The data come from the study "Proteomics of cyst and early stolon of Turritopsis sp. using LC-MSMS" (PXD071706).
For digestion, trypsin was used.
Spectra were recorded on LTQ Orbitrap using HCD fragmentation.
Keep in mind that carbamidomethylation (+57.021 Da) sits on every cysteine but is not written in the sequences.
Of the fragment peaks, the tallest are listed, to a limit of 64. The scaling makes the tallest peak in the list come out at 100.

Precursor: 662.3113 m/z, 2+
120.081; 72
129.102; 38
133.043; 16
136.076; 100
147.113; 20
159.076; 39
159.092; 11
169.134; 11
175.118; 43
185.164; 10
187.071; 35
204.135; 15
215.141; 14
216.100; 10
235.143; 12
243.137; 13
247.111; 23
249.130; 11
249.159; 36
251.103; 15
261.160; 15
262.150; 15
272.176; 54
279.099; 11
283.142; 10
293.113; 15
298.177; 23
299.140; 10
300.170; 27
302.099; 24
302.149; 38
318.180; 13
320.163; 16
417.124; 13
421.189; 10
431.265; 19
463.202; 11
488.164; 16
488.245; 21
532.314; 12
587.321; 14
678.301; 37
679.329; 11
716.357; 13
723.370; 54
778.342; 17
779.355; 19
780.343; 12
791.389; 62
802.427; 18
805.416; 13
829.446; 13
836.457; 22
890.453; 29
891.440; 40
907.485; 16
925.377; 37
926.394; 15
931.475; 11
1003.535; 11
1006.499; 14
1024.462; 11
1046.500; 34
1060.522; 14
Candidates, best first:
1) DADDAIYELNGK: almost certain
Molecular formula: C56H86N14O23 | Calculated mass: 1322.5990 Da | Intensity explained: 33% | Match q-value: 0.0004 | Precursor neutral mass: 1322.608 Da | Stretches of unproven order: D1-A2, Y7-E8
Annotated peaks:
m/z 147.113: y1
m/z 204.135: y2
m/z 318.180: y3
m/z 431.265: y4
m/z 723.370: y6
m/z 836.457: y7
m/z 907.485: y8
m/z 187.071: b2
m/z 302.099: b3
m/z 417.124: b4
m/z 488.164: b5
m/z 129.102: y1-18
m/z 300.170: y3-18
m/z 890.453: y8-17
m/z 159.076: a2
m/z 136.076: Imm-Y